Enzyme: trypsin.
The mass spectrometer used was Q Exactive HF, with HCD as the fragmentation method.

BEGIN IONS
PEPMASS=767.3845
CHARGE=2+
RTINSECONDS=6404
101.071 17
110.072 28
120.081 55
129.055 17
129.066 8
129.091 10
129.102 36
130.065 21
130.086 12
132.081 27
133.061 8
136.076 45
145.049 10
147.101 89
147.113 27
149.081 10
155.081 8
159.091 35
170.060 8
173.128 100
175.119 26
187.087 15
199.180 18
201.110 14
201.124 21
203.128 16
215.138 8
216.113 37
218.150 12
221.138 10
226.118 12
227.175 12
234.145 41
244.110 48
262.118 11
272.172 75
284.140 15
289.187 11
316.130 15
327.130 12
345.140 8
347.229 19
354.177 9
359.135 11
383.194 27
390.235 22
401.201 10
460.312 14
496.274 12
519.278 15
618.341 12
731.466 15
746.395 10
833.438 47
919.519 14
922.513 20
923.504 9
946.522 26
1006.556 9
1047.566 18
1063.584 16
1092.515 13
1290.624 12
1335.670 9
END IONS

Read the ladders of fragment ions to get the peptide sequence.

For precursor m/z 767.3845 and charge 2+: neutral mass 1532.754 Da.

The y series goes from the C-terminus, and its starting value is water plus a proton (19.018):
y1 147.113: +128.095 = K
y2 218.150: +71.037 = A
y3 289.187: +71.037 = A
y4 390.235: +101.048 = T
y5 519.278: +129.043 = E
y6 618.341: +99.063 = V
y8 833.438: +215.097 = maybe N + T, or Q + S; order not shown
y9 946.522: +113.084 = L/I
y10 1047.566: +101.044 = T
Step from the final y ion to the whole peptide (MH+): 486.20 = a gap that this step does not resolve

b ladder, read from the N-terminal end, beginning with a proton (1.007):
b2 244.110: +243.103 = maybe D + K, or D + Q, or E + N, or G + W; order not shown
b3 359.135: +115.025 = D

b 359.135 plus y 1047.566 differs from the neutral mass plus two protons by 128.07 = Q

These singly charged ions give only part of the sequence: <243.103>DQTL<215.097>VETAAK. Any L could be I.

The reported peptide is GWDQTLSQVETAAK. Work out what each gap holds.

GW weighs 243.101, for the gap of 243.103.
SQ weighs 215.091, for the gap of 215.097.
The whole peptide comes to 1532.747 Da, against 1532.754 measured.

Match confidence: 98%
Peak assignments: imm Q (101.071), y1-H2O (129.102), y1-NH3 (130.086), y1 (147.113), imm W (159.091), y2-NH3 (201.124), a2 (216.113), y2 (218.150), b2 (244.110), y3 (289.187), DQT-H2O internal (327.130), DQT internal (345.140), b3 (359.135), y4 (390.235), VETA internal (401.201), y5 (519.278), y6 (618.341), y8 (833.438), y9 (946.522), y10 (1047.566)